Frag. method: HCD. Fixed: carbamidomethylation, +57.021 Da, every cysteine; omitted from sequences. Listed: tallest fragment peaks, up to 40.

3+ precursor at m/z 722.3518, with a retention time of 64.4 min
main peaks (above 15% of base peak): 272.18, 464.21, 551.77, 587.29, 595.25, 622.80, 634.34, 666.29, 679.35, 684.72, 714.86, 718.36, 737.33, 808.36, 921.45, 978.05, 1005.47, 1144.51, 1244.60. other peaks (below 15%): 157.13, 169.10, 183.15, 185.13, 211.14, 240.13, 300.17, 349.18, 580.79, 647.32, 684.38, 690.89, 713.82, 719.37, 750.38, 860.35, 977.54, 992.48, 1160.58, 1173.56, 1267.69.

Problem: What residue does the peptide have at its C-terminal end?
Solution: Arginine, symbol R.

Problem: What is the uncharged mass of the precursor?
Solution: Computed: 2164.034 Da. Method: (m/z − 1.00728) × 3.

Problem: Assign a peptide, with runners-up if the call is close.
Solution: PLSMFAATADPAALAAAMDSSR
Reliability: 0.99

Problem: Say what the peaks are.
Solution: 737.33 [y7] | 808.36 [y8] | 666.29 [y6] | 595.25 [y5] | 1005.47 [b10] | 1244.60 [b13] | 921.45 [y9] | 464.21 [y4] | 718.36 [b7] | 240.13 [int(PAA)] | 349.18 [y3] | 992.48 [y10] | 580.79 [y12++] | 1173.56 [b12] | 185.13 [int(AL)] | 647.32 [b6] | 211.14 [b2] | 169.10 [int(PA)] | 1160.58 [y12] | 157.13 [int(AL-CO)] | 183.15 [a2]

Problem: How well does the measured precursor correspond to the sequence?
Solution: The calculated m/z is 722.3504, so the error is +2.0 ppm.